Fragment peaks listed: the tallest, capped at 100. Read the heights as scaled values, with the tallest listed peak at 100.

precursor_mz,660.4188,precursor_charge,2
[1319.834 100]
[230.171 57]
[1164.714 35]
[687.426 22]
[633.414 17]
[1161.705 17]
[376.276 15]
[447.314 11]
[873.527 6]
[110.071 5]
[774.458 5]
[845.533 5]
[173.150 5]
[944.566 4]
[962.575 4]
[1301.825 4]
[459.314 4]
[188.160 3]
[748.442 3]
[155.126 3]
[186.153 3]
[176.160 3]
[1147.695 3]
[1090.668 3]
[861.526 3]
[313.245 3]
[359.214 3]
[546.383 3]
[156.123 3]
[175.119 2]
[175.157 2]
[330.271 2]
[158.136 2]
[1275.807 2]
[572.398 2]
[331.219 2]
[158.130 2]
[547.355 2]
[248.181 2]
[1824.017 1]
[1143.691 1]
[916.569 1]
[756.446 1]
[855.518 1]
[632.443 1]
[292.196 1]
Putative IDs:
1. [+229.1629]-KTLDSVAK[+229.1629] (0.50)
2. K[+229.1629]TLDSVAK[+229.1629] (0.50)
From protein: Prelamin-A/C (LMNA, P02545) | Taxon: Homo sapiens
Annotation (best match):
230.171 whole tag
330.271 a1
376.276 y1
447.314 y2
459.314 b2
546.383 y3
572.398 b3
633.414 y4
687.426 b4
748.442 y5
756.446 b5-H2O
774.458 b5
845.533 a6
855.518 b6-H2O
861.526 y6
873.527 b6
916.569 a7
944.566 b7
962.575 y7
1319.834 p

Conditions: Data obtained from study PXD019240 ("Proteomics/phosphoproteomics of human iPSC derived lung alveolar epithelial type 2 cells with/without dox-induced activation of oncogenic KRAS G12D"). Species of origin: Homo sapiens. Conditions of this sample: strain: iPSC line with NKX2-1 GFP and SFTPC tdTomato reporters; material: iPSC-derived alveolar epithelial type 2 cells; genotype: doxycycline-inducible KRAS G12D in AAVS1; extract: whole proteome; tmt mix: doxycycline vs vehicle. For digestion, trypsin was used. The instrument used was Q Exactive HF-X. Fragment peaks have been charge-reduced to 1+ wherever their charge could be determined.